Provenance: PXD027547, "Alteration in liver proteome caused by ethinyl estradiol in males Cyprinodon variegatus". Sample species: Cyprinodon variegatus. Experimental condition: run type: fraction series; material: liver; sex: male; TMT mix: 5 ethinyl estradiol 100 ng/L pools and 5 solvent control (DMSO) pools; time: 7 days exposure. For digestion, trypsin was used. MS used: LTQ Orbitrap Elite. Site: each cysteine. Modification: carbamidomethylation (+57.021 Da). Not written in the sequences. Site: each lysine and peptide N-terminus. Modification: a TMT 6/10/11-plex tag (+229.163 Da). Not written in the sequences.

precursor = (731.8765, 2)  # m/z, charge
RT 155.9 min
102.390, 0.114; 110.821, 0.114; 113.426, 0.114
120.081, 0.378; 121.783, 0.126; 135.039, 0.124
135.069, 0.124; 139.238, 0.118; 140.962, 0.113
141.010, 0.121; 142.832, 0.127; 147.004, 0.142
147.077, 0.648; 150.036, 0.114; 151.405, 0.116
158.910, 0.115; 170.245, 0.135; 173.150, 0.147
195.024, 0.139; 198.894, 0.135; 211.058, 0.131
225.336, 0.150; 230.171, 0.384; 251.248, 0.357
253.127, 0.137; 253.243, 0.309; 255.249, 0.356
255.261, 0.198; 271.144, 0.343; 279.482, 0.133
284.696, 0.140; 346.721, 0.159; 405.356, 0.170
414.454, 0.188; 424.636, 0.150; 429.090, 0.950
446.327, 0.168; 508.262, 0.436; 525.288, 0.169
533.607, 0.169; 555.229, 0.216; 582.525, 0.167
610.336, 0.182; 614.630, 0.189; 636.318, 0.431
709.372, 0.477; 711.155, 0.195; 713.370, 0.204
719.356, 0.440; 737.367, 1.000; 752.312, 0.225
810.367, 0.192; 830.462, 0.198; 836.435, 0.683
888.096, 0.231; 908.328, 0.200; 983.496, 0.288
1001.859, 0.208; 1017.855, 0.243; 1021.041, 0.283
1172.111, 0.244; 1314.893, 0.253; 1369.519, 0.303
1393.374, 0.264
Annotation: 737.367 = b4; 836.435 = b5; 147.077 = y1; 709.372 = a4; 719.356 = b4-H2O; 508.262 = b2; 636.318 = b3; 230.171 = whole tag; 120.081 = Imm-F; 983.496 = b6
Candidate: YDQTVFYGLQ
Posterior probability: 0.99
Other candidates: none
Modifications: only the fixed ones
Molecular formula: C66[13C]4H100N13[15N]O20
Theoretical neutral mass: 1461.7343 Da
Precursor error: +2.8 ppm
Intensity explained: 33%
Cleavages seen: 6 of 9
Protein match: Nicotinamide phosphoribosyltransferase (A0A3Q2C6D6)
Organism: Cyprinodon variegatus